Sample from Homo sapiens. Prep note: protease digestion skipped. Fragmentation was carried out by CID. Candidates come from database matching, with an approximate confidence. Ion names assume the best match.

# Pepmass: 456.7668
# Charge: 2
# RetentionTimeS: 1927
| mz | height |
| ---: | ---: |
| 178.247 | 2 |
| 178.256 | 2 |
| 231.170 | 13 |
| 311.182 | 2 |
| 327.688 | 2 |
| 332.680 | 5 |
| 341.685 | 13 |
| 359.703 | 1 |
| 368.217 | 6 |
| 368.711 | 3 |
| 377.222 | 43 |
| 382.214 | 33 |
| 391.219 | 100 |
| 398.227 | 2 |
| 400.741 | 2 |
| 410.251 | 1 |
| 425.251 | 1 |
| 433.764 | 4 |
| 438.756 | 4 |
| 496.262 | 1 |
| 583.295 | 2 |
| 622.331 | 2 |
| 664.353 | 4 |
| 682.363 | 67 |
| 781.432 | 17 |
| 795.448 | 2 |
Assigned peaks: y2 at 231.170, b3 at 311.182, b6 at 496.262, b7 at 583.295, b8 at 682.363, b8++ at 341.685, b9 at 781.432, b9++ at 391.219, b8-H2O at 664.353, b8-H2O++ at 332.680
Rank 1: GPRAGGSVVL
Confidence: high, 99%
Chemical formula: C39H69N13O12
Monoisotopic mass: 911.5189 Da
Precursor error: +0.2 ppm
Intensity explained: 67%
Cleavages seen: 5 of 9
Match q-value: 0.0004
Neutral mass: 911.519 Da